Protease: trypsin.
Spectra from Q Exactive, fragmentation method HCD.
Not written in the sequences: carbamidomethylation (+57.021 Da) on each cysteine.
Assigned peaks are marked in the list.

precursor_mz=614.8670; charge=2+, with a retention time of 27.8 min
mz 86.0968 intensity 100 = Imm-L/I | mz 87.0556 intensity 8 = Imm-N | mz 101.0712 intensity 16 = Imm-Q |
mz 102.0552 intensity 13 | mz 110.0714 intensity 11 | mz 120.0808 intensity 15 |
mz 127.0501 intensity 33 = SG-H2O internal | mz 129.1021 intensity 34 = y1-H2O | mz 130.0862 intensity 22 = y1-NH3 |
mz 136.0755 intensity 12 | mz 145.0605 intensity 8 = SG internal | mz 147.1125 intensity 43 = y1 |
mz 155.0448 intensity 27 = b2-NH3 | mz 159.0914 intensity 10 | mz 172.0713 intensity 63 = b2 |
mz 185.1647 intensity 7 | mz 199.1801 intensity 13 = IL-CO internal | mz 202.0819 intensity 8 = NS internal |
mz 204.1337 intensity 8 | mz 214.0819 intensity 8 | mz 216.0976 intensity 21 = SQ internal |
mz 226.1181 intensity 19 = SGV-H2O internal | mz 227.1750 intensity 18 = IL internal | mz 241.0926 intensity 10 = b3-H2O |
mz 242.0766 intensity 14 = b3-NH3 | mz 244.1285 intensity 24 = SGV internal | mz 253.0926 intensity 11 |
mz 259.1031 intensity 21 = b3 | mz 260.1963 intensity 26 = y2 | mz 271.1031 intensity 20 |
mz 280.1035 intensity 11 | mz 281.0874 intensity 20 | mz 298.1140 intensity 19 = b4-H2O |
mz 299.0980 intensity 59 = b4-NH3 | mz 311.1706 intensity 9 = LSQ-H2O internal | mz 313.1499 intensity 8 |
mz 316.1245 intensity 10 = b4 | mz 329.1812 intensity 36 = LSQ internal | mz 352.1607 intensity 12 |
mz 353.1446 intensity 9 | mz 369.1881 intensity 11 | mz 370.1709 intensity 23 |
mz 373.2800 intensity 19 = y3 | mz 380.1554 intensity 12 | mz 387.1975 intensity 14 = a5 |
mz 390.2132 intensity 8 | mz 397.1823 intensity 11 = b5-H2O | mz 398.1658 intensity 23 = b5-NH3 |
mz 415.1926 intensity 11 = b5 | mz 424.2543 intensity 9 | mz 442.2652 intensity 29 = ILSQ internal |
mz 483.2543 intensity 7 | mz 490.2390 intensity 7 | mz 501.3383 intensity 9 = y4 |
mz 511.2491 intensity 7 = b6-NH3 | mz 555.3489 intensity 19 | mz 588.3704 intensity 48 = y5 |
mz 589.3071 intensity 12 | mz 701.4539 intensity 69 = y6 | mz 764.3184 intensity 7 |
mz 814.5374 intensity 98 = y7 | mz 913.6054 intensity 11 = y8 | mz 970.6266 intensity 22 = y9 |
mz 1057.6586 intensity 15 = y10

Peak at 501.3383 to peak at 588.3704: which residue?
The interval measures 87.0321 and matches serine (S), residue mass 87.0320.

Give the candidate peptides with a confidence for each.
GNSGVILSQILK
Match confidence: very high, 99%

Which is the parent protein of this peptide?
DAK2 domain protein (COPRO5265_0277, B5Y797, Coprothermobacter proteolyticus), residues 81 to 92.

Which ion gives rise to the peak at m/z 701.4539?
Ion y6 is the peak at m/z 701.4539: the last 6 residues (LSQILK), charge 1+.

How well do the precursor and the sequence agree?
A theoretical m/z of 614.8666 puts the error at +0.6 ppm.

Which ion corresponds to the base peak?
Peak at m/z 86.0968, assigned Imm-L/I: the immonium ion of leucine or isoleucine.